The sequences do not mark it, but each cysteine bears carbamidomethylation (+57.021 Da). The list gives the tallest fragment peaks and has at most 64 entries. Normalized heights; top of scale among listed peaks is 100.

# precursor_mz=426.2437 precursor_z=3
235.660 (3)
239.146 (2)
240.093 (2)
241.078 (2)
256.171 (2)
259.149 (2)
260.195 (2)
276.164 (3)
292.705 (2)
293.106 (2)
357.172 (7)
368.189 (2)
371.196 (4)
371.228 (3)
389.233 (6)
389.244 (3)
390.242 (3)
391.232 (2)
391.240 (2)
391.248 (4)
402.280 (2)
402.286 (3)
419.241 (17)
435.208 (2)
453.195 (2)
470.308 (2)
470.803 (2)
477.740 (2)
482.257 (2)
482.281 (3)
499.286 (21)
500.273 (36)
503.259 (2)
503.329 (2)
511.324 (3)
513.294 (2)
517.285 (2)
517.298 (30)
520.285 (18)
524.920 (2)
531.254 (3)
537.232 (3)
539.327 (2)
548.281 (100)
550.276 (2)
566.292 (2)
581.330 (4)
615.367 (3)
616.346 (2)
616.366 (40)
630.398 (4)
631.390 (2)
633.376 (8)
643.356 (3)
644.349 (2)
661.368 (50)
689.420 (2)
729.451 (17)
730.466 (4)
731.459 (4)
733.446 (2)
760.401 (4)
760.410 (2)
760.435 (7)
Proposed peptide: RVYEIVQELK (confidence 99%)
Modified residues: none
Calculated monoisotopic mass: 1275.7187 Da
Precursor error: -7.4 ppm
Species: Candidatus Lokiarchaeum
Peak annotations: y4++ 259.149, y2 260.195, int QEL 371.196, y3-H2O 371.228, y3 389.244, a3 391.248, b3 419.241, y4-H2O 499.286, y4-NH3 500.273, y4 517.298, a4 520.285, b4-NH3 531.254, b4 548.281, y5 616.366, a5 633.376, b5-H2O 643.356, b5 661.368, y6 729.451, b6 760.435

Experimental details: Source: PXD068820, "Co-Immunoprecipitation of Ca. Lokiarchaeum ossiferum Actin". The sample was taken from Candidatus Lokiarchaeum ossiferum. Digestion was done with trypsin. Analysis was carried out on timsTOF HT.